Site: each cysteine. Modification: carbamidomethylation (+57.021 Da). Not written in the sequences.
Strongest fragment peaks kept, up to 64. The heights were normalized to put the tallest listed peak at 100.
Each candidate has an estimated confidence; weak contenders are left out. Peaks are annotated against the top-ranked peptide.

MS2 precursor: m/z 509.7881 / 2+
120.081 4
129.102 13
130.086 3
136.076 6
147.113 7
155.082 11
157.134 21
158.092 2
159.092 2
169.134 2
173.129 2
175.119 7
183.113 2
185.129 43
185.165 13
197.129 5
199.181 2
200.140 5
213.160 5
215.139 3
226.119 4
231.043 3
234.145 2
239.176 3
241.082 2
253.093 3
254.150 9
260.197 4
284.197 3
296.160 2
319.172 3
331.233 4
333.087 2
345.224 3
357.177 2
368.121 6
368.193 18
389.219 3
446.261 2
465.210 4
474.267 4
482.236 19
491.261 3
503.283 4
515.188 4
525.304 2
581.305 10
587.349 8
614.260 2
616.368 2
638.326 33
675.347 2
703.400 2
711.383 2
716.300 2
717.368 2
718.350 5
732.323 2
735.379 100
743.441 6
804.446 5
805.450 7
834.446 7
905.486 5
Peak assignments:
ion	m/z
y7	735.379
b2	185.129
y6	638.326
a2	157.134
y4	482.236
y7^2+	368.193
internal PG	155.082
y5	581.305
internal VPG	254.150
y8	834.446
y1	175.119
imm. Y	136.076
internal VP	197.129
y7-17	718.350
y9	905.486
y4-17	465.210
y3	319.172
b3	284.197
internal VP-28	169.134
y1-17	158.092
y7-18	717.368
Peptide call: LAVPGVYGSR
Probability correct: 99%
Not ruled out: nothing close
Modifications: none | Molecular formula: C46H75N13O13 | Monoisotopic mass: 1017.5607 Da | Precursor mass error: +0.9 ppm | Share of listed intensity explained: 66% | Backbone bonds with an ion: 8 of 9 | Protein match: Galactokinase (GALK1, P51570) | Residues: 333-342

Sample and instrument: The sample was obtained from Homo sapiens. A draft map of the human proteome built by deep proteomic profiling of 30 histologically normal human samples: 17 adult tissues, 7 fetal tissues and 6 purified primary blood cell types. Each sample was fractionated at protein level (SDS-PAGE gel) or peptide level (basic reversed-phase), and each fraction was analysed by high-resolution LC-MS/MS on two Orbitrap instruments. The sample: clinical group: histologically normal; time: fetal; material: liver; extract: basic reversed-phase peptide fractionation; method: basic reversed-phase fractionation, LTQ Orbitrap Elite; fraction: 21. Fragmentation technique: HCD.